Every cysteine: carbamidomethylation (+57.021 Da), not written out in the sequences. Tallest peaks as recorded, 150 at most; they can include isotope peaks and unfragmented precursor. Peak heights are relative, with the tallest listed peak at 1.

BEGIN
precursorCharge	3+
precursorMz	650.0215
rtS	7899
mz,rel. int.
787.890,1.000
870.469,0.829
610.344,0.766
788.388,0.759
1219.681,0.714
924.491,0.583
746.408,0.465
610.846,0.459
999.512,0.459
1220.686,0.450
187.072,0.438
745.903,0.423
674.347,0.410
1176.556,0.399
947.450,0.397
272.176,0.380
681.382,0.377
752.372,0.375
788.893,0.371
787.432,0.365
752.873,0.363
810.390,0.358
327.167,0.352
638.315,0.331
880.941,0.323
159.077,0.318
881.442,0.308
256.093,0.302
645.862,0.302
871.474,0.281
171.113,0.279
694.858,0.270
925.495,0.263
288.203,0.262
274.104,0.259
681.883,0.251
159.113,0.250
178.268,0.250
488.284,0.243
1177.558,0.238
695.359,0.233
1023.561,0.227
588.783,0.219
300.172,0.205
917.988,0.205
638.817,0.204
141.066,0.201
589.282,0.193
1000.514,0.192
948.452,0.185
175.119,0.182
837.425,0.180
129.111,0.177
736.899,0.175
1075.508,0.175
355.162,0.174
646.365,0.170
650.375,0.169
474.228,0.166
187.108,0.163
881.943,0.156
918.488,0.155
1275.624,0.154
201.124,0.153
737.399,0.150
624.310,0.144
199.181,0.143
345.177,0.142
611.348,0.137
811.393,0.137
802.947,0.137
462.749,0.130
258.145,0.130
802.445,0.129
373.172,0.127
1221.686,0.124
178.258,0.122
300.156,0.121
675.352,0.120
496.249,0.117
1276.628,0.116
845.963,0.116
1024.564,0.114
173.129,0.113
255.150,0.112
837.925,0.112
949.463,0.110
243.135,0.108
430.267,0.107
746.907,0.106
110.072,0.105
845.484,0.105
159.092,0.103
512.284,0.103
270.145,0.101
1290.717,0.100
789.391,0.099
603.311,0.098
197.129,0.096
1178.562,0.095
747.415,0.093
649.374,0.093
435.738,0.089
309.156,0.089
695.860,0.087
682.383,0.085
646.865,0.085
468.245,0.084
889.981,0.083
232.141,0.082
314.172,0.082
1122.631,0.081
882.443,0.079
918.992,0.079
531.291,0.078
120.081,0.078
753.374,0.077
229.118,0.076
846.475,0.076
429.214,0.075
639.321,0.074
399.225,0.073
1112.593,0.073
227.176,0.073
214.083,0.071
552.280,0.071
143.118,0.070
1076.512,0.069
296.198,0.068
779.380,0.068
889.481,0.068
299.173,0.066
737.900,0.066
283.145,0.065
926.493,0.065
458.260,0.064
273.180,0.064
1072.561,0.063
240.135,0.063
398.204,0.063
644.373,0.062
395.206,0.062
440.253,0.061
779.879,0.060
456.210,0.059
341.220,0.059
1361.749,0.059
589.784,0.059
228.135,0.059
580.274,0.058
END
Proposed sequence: IGSSLEAAPVVHIADAELR, near certain, 99%
PTMs: none
Molecular formula: C85H142N24O28
Calculated monoisotopic mass: 1947.0425 Da
Precursor mass error: +0.1 ppm
Explained intensity: 40%
Cleavages seen: 17 of 18
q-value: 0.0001
Protein: Isoleucine--tRNA ligase (ileS, Q2KBZ3)
Position in protein: 867-885
Protein's organism: Rhizobium etli
Neutral mass: 1947.043 Da
Peaks accounted for: 175.12 -> y1, 288.20 -> y2, 488.28 -> y4, 603.31 -> y5, 674.35 -> y6, 787.43 -> y7, 924.49 -> y8, 462.75 -> y8 2+, 1023.56 -> y9, 512.28 -> y9 2+, 1122.63 -> y10, 1219.68 -> y11, 610.34 -> y11 2+, 1290.72 -> y12, 645.86 -> y12 2+, 1361.75 -> y13, 681.38 -> y13 2+, 745.90 -> y14 2+, 802.45 -> y15 2+, 845.96 -> y16 2+, 889.48 -> y17 2+, 917.99 -> y18 2+, 171.11 -> b2, 258.15 -> b3, 345.18 -> b4, 458.26 -> b5, 736.90 -> y14-H2O 2+, 240.14 -> b3-H2O, 327.17 -> b4-H2O, 440.25 -> b5-H2O, 143.12 -> a2, 430.27 -> a5, 296.20 -> int PVV, 300.16 -> int IAD, 314.17 -> int LEA, 110.07 -> immonium H, 610.85 -> y11 2+ isotope, 611.35 -> y11 2+ 2nd isotope, 646.37 -> y12 2+ isotope, 646.87 -> y12 2+ 2nd isotope, 675.35 -> y6 isotope, 681.88 -> y13 2+ isotope, 682.38 -> y13 2+ 2nd isotope, 737.40 -> y14-H2O 2+ isotope, 737.90 -> y14-H2O 2+ 2nd isotope, 746.41 -> y14 2+ isotope, 746.91 -> y14 2+ 2nd isotope, 747.42 -> y14 2+ 3rd isotope, 802.95 -> y15 2+ isotope, 889.98 -> y17 2+ isotope, 918.49 -> y18 2+ isotope, 918.99 -> y18 2+ 2nd isotope, 925.50 -> y8 isotope, 926.49 -> y8 2nd isotope, 1024.56 -> y9 isotope, 1220.69 -> y11 isotope, 1221.69 -> y11 2nd isotope
Further peaks fit a co-eluting peptide: GESVADIVTQHWQTYGR (3+, m/z 649.65): 187.07 -> b2, 232.14 -> y2, 274.10 -> b3, 373.17 -> b4, 395.21 -> y3, 496.25 -> y4, 624.31 -> y5, 810.39 -> y6, 947.45 -> y7, 1075.51 -> y8, 1176.56 -> y9, 1275.62 -> y10

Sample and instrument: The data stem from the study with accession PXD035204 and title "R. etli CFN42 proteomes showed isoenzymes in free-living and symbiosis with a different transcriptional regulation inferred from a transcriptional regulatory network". Taxon: Rhizobium etli CFN 42. Cells lysed in urea/CHAPS, reduced, alkylated with IAA, ethanol-precipitated, lysines chemically acetylated, trypsin-digested, SDC removed; nano-LC-MS/MS on Orbitrap, MaxQuant label-free identification. Sample details: strain: CFN42; material: free-living cells; setting: free-living culture; time: 6 h growth; medium: minimal medium with ammonium chloride and succinate. Enzymatic digestion was performed using trypsin. Spectra were acquired by HCD fragmentation; the instrument was LTQ.